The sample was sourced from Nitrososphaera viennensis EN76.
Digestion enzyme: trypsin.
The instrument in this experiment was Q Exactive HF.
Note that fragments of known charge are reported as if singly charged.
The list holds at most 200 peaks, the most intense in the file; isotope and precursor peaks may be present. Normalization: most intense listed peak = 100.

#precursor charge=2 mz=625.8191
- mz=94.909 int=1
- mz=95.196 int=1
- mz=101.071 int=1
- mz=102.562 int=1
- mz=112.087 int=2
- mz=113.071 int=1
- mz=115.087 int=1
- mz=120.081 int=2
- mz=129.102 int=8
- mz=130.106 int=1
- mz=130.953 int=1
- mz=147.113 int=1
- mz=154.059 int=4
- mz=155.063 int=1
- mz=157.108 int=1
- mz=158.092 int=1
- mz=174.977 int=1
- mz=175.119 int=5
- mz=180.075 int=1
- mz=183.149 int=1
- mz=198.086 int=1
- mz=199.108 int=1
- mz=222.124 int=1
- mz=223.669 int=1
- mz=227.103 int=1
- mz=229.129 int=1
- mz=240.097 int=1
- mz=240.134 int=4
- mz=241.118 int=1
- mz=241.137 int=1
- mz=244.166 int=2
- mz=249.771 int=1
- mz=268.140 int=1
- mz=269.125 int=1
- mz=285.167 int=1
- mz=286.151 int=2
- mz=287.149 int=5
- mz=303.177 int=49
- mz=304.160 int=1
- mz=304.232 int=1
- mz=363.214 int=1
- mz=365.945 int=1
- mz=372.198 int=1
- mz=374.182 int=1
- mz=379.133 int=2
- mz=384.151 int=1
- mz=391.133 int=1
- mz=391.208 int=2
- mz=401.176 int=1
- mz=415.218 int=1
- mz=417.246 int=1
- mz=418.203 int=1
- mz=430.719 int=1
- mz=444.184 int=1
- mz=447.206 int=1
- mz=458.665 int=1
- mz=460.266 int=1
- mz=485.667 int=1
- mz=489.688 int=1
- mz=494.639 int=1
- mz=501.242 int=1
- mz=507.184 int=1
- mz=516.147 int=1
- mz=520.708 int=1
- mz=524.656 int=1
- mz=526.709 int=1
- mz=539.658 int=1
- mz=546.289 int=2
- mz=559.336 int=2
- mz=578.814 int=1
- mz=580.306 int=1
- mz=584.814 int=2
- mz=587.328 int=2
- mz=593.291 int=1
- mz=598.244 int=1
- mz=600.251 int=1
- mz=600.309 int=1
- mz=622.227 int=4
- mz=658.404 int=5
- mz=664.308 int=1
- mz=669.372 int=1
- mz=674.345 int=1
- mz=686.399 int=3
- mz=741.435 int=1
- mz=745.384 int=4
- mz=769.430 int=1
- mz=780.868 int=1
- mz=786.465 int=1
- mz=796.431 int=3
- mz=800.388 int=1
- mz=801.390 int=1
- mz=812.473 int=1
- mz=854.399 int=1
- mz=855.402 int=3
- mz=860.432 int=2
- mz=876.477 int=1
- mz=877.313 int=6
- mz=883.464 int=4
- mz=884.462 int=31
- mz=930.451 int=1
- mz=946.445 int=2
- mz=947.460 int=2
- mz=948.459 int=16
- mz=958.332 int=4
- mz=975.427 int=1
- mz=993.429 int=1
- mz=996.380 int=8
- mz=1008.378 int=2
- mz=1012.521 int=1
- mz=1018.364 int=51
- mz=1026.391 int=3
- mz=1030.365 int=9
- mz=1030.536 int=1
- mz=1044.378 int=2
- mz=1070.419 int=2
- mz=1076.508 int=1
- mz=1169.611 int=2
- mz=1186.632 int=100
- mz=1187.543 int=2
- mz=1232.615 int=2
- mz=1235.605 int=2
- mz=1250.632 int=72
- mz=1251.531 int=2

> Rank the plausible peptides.
1. FRSPVVM[Oxidation]DQR - 0.99

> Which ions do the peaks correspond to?
imm. Q 101.07, imm. R-NH3 112.09, imm. F 120.08, y_1-H2O 157.11, y_1-NH3 158.09, y_1 175.12, b_5-H2O 2+ 285.17, y_2-NH3 286.15, b_2-NH3 287.15, y_2 303.18, a_3 363.21, b_3-NH3 374.18, b_3 391.21, y_3-NH3 401.18, y_3 418.20, y_7 2+ 430.72, y_4-CH4SO 501.24, a_5 559.34, b_5 587.33, y_5-CH4SO 600.31, a_6 658.40, y_5 664.31, b_6-NH3 669.37, b_6 686.40, b_7-CH4SO 769.43, y_7-CH4SO 796.43, y_7 860.43, y_8-CH4SO 883.46, b_8-CH4SO 884.46, b_8-H2O 930.45, y_8 947.46, b_8 948.46, b_9-CH4SO 1012.52, b_9 1076.51, p 1250.63